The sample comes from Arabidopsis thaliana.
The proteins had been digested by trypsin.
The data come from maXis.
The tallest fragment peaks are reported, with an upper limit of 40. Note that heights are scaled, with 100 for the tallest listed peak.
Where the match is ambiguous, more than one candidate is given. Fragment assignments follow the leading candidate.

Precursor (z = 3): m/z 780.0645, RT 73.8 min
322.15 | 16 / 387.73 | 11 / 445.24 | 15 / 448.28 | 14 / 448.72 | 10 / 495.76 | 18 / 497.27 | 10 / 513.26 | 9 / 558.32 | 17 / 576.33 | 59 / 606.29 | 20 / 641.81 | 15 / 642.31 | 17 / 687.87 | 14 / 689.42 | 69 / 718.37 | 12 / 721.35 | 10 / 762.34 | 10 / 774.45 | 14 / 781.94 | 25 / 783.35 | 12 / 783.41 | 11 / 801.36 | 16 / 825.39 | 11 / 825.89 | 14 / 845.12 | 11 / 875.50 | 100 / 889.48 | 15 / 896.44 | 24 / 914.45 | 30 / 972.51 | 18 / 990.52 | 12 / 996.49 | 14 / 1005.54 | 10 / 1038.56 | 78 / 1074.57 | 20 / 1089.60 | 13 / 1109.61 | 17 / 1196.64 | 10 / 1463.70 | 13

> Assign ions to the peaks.
mz,ion
448.28,y4
576.33,y5 +Q
689.42,y6 +L
875.50,y7 +W
1038.56,y8 +Y
1109.61,y9 +A
1196.64,y10 +S
801.36,b7
914.45,b8 +L
1463.70,b13
825.39,b14^2+ +W
996.49,b17^2+ +LQT
558.32,y5-18
783.35,b7-18
896.44,b8-18
448.72,b8-18^2+
606.29,b11-18^2+
641.81,b12-18^2+
642.31,b12-17^2+
825.89,b14^2+ M+1

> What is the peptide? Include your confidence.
{"EADDKELLLDSAYWLQTLSK": "99%"}

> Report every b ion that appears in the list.
b7, b8, b13, b14 and b17.

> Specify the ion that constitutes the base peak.
The ion y7 gives the peak at m/z 875.50; it corresponds to the last 7 residues (WLQTLSK), charge 1+.

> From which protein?
Factor of DNA methylation 1 (FDM1, Q9S9P3), residues 132 to 151; the same sequence is also encoded elsewhere (other genes: 1).